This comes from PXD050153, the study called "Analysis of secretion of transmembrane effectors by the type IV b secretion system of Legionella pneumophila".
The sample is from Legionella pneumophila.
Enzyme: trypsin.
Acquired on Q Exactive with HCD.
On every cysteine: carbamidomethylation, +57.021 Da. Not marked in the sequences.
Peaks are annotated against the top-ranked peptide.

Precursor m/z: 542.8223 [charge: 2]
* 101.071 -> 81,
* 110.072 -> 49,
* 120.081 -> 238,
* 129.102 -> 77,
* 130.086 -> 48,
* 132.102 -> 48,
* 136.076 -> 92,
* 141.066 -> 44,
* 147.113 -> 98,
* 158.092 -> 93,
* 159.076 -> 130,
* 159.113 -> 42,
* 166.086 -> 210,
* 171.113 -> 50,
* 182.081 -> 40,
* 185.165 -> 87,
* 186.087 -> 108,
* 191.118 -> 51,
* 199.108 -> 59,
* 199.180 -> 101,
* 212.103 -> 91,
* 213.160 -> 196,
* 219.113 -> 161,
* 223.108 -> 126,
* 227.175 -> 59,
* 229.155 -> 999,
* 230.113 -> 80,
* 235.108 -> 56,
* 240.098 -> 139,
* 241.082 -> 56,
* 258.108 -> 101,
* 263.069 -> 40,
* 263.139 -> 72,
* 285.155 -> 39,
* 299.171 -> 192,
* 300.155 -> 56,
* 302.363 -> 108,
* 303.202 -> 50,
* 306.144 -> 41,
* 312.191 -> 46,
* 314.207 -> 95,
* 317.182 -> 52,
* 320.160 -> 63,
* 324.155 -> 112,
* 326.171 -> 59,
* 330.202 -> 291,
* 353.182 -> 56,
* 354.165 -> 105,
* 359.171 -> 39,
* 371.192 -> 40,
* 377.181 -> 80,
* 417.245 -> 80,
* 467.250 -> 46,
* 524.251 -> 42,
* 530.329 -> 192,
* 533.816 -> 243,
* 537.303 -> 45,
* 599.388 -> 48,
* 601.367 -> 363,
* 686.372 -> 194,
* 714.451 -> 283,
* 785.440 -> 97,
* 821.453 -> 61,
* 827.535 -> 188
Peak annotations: 147.113 y1; 303.202 y3; 417.245 y4; 530.329 y5; 601.367 y6; 714.451 y7; 827.535 y8; 258.108 b2; 371.192 b3; 129.102 y1-H2O; 130.086 y1-NH3; 229.155 y2-NH3; 240.098 b2-H2O; 241.082 b2-NH3; 353.182 b3-H2O; 354.165 b3-NH3; 467.250 b4-NH3; 537.303 b5-H2O; 821.453 b8-H2O; 101.071 a1; 230.113 a2; 533.816 prec-H2O(2+); 199.180 int. IL-CO; 227.175 int. IL; 285.155 int. LNG; 299.171 int. ALN
Candidate: QEILALNGVK
Probability: 0.50
Alternative assignments: QEIIALNGVK, 0.50